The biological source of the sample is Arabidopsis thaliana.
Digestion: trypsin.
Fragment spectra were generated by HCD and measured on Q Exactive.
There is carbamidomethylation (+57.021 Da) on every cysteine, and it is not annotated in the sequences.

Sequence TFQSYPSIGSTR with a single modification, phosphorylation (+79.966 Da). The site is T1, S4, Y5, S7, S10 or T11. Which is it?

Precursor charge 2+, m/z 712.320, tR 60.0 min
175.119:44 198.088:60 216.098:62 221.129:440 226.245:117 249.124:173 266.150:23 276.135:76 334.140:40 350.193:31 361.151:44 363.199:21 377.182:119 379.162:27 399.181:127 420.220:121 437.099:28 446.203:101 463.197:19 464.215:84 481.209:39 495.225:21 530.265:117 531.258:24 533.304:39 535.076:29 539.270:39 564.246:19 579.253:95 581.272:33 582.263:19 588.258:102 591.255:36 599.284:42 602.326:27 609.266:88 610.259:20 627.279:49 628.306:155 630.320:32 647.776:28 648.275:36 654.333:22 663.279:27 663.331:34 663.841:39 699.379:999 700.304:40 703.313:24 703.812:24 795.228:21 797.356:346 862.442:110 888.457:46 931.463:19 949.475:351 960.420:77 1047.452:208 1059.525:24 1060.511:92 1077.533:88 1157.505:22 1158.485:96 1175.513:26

With the modification on S7 there is a fit to y7^2 at 399.181, b5 at 627.279 and y7 at 797.356; with it on Y5 there is not. For y7^2 at 399.181, b4 at 464.215 and y7 at 797.356, S7 gives a match and placement on S4 gives none. The ion evidence from y3 at 363.199, y4 at 420.220 and y5 at 533.304 matches a modified S7 and not a modification on S10. The site is S7: TFQSYPS[+79.9663]IGSTR.

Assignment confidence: 99%
What each peak is: 175.119 = y1, 198.088 = int QS-H2O, 216.098 = int QS, 221.129 = a2, 249.124 = b2, 276.135 = int FQ, 350.193 = y7-H3PO4^2, 361.151 = int QSY-H2O, 363.199 = y3, 377.182 = b3, 379.162 = int QSY, 399.181 = y7^2, 420.220 = y4, 446.203 = b4-H2O, 464.215 = b4, 533.304 = y5, 539.270 = y10-H3PO4^2, 579.253 = y10-H2O^2, 588.258 = y10^2, 599.284 = a5, 602.326 = y6-H3PO4, 609.266 = b5-H2O, 627.279 = b5, 663.331 = precursor-H3PO4^2, 699.379 = y7-H3PO4, 700.304 = y6, 703.313 = precursor-H2O^2, 703.812 = precursor-H2O^2+i, 797.356 = y7, 862.442 = y8-H3PO4, 949.475 = y9-H3PO4, 960.420 = y8, 1047.452 = y9, 1077.533 = y10-H3PO4, 1157.505 = y10-H2O, 1158.485 = y10-NH3, 1175.513 = y10